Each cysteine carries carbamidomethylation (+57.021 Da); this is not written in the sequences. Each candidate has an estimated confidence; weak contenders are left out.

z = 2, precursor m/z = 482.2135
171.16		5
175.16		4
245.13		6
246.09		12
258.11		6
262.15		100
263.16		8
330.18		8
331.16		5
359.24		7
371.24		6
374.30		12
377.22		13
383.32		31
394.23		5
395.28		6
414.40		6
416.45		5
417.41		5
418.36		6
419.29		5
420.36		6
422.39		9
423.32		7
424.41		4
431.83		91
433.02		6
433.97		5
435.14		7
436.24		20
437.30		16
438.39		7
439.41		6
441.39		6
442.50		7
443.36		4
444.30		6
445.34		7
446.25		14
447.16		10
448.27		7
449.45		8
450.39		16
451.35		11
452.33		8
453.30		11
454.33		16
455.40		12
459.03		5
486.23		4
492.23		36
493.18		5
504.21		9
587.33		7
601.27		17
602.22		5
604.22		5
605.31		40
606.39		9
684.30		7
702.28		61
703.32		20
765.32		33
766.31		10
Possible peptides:
1. TPCLDDSR, 99%
Modified residues: only the fixed ones; Monoisotopic mass: 962.4127 Da; Mass error: -0.3 ppm; Bond coverage: 7 of 7; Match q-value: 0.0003
Peak labels: 175.16 is y1 | 262.15 is y2 | 377.22 is y3 | 492.23 is y4 | 605.31 is y5 | 765.32 is y6 | 383.32 is y6++ | 431.83 is y7++ | 702.28 is b6 | 245.13 is y2-NH3 | 374.30 is y6-H2O++ | 684.30 is b6-H2O | 171.16 is a2 | 493.18 is y4 isotope | 606.39 is y5 isotope | 703.32 is b6 isotope | 766.31 is y6 isotope

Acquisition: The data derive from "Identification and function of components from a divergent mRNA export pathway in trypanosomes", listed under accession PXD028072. Sample species: Trypanosoma cruzi Dm28c. Protease used: trypsin. Instrument: LTQ Orbitrap XL ETD. Fragment tolerance: 0.5 m/z.